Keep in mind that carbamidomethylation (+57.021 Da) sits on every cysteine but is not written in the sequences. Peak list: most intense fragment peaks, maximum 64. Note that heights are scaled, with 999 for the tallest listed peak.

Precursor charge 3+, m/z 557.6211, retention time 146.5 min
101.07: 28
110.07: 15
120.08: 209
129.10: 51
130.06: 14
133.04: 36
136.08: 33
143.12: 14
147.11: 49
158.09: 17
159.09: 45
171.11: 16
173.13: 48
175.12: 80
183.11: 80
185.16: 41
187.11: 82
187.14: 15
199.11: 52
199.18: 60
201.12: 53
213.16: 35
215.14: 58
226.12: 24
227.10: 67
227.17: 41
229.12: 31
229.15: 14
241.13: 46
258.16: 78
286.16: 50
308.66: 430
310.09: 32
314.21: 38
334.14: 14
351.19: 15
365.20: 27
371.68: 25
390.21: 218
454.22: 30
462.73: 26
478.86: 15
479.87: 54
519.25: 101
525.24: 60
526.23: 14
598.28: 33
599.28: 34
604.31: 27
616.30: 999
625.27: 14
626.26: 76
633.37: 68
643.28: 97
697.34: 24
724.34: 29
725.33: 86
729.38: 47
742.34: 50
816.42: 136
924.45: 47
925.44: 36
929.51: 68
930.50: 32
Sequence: WVEGNGVLSLPEGTGR - 99%
Elemental formula: C73H115N21O24
Monoisotopic mass: 1669.8424 Da
Mass error: -0.5 ppm
Matched intensity: 72%
Bond coverage: 9 of 15
Protein: Polyunsaturated fatty acid lipoxygenase ALOX15 (ALOX15, P16050)
Species: Homo sapiens
Residues the ladder does not order: W1-V2, E3-G6, G13-G15
Ions assigned: 158.09 -> y1-NH3 | 159.09 -> Imm-W | 173.13 -> internal LS-CO | 175.12 -> y1 | 183.11 -> internal LS-H2O | 185.16 -> internal VL-CO | 199.11 -> internal PE-CO | 201.12 -> internal LS | 213.16 -> internal VL | 227.10 -> internal PE | 229.12 -> internal VE | 258.16 -> a2 | 286.16 -> b2 | 308.66 -> y6 2+ | 314.21 -> internal LSL | 365.20 -> y7 2+ | 390.21 -> y4 | 519.25 -> y5 | 599.28 -> y6-NH3 | 616.30 -> y6 | 625.27 -> b6-H2O | 626.26 -> b6-NH3 | 643.28 -> b6 | 724.34 -> b7-H2O | 725.33 -> b7-NH3 | 729.38 -> y7 | 742.34 -> b7 | 816.42 -> y8 | 924.45 -> b9-H2O | 925.44 -> b9-NH3 | 929.51 -> y9

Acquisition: Sample species: Homo sapiens. The protein sample was treated with trypsin for digestion. Acquired with HCD fragmentation.